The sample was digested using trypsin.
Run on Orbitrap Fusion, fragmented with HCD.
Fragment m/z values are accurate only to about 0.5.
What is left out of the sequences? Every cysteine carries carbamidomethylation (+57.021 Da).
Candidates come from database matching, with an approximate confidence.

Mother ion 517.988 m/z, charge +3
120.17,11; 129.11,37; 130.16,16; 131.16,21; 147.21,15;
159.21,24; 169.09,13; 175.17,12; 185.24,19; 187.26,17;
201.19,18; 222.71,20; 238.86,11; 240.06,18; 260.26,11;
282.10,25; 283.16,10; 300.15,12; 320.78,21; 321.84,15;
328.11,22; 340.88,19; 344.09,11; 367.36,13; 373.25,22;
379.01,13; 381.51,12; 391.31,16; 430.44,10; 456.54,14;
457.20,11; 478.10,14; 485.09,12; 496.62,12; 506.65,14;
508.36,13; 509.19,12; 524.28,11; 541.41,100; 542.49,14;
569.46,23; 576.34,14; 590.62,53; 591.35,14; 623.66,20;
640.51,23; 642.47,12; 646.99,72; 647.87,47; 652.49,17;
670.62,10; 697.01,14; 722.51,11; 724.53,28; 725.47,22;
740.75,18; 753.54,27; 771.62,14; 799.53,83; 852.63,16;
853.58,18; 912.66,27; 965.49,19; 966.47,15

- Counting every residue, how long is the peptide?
  14 residues.

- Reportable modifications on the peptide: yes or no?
  No, nothing to report.

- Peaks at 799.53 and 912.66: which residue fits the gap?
  Here the gap is 113.13, a match for leucine or isoleucine (L/I) with its residue mass of 113.08.

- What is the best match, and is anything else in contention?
  AREVLTELVPALLK - high, 99%

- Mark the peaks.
  129.11 (y1-H2O); 147.21 (y1); 222.71 (y4++); 260.26 (y2); 320.78 (y6++); 373.25 (y3); 506.65 (b9++); 541.41 (y5); 542.49 (y5 isotope); 569.46 (b5); 590.62 (b11++); 640.51 (y6); 642.47 (a6); 646.99 (b12++); 753.54 (y7); 799.53 (b7); 912.66 (b8)

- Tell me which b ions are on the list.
  b5, b7, b8, b9, b11 and b12.